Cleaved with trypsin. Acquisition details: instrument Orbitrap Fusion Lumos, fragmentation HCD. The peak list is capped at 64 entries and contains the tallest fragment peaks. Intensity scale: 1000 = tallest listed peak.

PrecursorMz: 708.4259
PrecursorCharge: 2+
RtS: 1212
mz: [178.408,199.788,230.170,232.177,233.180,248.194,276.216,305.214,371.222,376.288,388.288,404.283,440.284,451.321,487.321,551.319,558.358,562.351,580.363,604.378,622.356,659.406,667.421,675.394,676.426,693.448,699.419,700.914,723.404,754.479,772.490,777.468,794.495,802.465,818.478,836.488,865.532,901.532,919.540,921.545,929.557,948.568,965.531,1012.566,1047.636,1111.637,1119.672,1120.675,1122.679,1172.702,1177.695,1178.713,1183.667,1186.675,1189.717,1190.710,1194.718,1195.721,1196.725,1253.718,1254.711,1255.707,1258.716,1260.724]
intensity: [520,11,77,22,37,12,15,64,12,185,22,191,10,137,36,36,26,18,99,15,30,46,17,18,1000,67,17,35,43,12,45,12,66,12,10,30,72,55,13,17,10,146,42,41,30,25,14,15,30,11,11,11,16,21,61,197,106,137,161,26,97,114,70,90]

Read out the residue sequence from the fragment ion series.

From precursor m/z 708.4259 and charge 2+, the neutral mass comes to 1414.837 Da.

Series: y; read from: C-terminus; start: water plus a proton (19.018):
y1 451.321: +432.303 = K(+304.21)
y2 580.363: +129.042 = E
y3 693.448: +113.085 = L/I
y4 794.495: +101.047 = T
y5 865.532: +71.037 = A
y6 1012.566: +147.034 = M(+15.99)
Step from the last y ion to MH+: 403.28 = V with the terminal +304.21

From the N-terminus, the b series, with one proton (1.007) as its origin:
b1 404.283: +403.276 = V with the terminal +304.21
b2 551.319: +147.036 = M(+15.99)
b3 622.356: +71.037 = A
b4 723.404: +101.048 = T
b5 836.488: +113.084 = L/I
b6 965.531: +129.043 = E
The whole peptide (MH+ - H2O) lies 432.30 above the last b ion, matching K(+304.21)

The peptide assignment is [TMTpro]-VM[Oxidation]ATIEK[TMTpro], for which the calculated mass is 1414.835 Da. The steps do not tell L from I, so the letters chosen there are not shown by the ladders.

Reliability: 99%
Annotated peaks:
| m/z | ion |
|---|---|
| 676.426 | y3-NH3 |
| 404.283 | b1 |
| 376.288 | a1 |
| 948.568 | y6-CH4SO |
| 451.321 | y1 |
| 580.363 | y2 |
| 865.532 | y5 |
| 693.448 | y3 |
| 794.495 | y4 |
| 305.214 | whole tag |
| 901.532 | b6-CH4SO |
| 659.406 | b4-CH4SO |
| 772.490 | b5-CH4SO |
| 723.404 | b4 |
| 965.531 | b6 |
| 1012.566 | y6 |
| 551.319 | b2 |
| 487.321 | b2-CH4SO |
| 622.356 | b3 |
| 836.488 | b5 |
| 558.358 | b3-CH4SO |
| 562.351 | y2-H2O |
| 699.419 | p-H2O++ |
| 777.468 | y4-NH3 |
| 818.478 | b5-H2O |